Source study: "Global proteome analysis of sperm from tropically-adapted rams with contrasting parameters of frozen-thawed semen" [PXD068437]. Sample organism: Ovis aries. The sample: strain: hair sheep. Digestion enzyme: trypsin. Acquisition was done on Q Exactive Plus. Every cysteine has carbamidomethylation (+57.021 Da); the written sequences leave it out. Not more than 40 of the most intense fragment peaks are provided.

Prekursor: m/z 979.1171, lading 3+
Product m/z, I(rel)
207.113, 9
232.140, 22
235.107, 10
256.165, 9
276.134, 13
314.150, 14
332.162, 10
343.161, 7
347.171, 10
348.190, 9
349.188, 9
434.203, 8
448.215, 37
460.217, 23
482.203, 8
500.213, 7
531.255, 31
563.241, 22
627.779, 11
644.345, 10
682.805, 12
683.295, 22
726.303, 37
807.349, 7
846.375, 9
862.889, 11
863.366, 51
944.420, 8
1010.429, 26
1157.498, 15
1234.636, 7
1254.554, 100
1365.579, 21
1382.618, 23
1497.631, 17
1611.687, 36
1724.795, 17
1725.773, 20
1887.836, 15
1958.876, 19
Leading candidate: EGFPSFQAIAYLNDQPFFHYDSEGR [99%]
Formula: C136H183N33O41
Theoretical neutral mass: 2934.3249 Da
Precursor error: +1.5 ppm
Intensity explained: 91%
Precursor neutral mass: 2934.329 Da
Residues whose order the peaks leave open: E1-I9, S22-E23, G24-R25
Fragment assignments: 207.113 is internal-SF-CO, 232.140 is y2, 235.107 is internal-SF, 256.165 is internal-AIA, 276.134 is internal-FQ, 314.150 is internal-FPS-H2O, 332.162 is internal-FPS, 343.161 is internal-LND, 347.171 is internal-FQA, 348.190 is internal-IAY, 434.203 is internal-SFQA, 448.215 is y4, 460.217 is internal-PSFQ, 500.213 is b5-H2O, 531.255 is internal-PSFQA, 563.241 is y5, 627.779 is y10²⁺, 682.805 is y11-H2O²⁺, 683.295 is y11-NH3²⁺, 726.303 is y6, 807.349 is internal-PFFHYD, 846.375 is b8-H2O, 862.889 is y14²⁺, 863.366 is y7, 944.420 is y15²⁺, 1010.429 is y8, 1157.498 is y9, 1254.554 is y10, 1365.579 is y11-NH3, 1382.618 is y11, 1497.631 is y12, 1611.687 is y13, 1887.836 is y15, 1958.876 is y16